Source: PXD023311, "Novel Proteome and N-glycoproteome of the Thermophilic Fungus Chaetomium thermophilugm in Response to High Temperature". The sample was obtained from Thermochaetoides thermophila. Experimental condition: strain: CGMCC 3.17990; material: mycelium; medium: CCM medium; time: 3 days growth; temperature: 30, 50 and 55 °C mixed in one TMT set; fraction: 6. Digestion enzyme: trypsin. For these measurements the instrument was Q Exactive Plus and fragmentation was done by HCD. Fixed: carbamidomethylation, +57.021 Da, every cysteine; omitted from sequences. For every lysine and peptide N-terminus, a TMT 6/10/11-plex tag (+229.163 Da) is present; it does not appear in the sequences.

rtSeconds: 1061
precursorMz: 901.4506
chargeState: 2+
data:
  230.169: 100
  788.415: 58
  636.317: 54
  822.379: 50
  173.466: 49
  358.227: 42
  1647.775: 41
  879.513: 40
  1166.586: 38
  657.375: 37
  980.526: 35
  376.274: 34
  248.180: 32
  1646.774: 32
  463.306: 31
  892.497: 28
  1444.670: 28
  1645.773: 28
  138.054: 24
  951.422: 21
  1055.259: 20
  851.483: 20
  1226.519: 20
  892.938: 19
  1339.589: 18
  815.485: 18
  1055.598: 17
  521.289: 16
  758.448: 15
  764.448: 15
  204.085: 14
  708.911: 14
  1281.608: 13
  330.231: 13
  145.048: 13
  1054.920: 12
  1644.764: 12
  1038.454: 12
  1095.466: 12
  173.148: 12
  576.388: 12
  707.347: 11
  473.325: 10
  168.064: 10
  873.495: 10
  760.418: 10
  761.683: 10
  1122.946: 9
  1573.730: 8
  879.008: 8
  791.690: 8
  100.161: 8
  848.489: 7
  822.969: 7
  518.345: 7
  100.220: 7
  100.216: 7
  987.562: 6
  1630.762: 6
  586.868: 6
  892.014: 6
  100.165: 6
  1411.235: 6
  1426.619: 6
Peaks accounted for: 376.27: y1, 463.31: y2, 576.39: y3, 764.45: y5, 851.48: y6, 980.53: y7, 1166.59: y9, 1281.61: y10, 1444.67: y11, 358.23: b1, 521.29: b2, 636.32: b3, 707.35: b4, 822.38: b5, 951.42: b6, 1038.45: b7, 1095.47: b8, 1226.52: b9, 1339.59: b10, 1426.62: b11, 330.23: a1, 892.94: precursor-NH3++, 230.17: tag ion
Suggested sequence: QYDADESGMISK
Reliability: 99%
Mods: only the fixed ones; Molecular formula: C71[13C]8H126N16[15N]2O27S; Matched intensity: 48%; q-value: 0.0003; Source protein: Phosphatidylserine decarboxylase proenzyme 2 (PSD2, G0SDP0); Residues: 548-559; Taxon: Chaetomium thermophilum; Neutral mass: 1800.887 Da; Residues the ladder does not order: none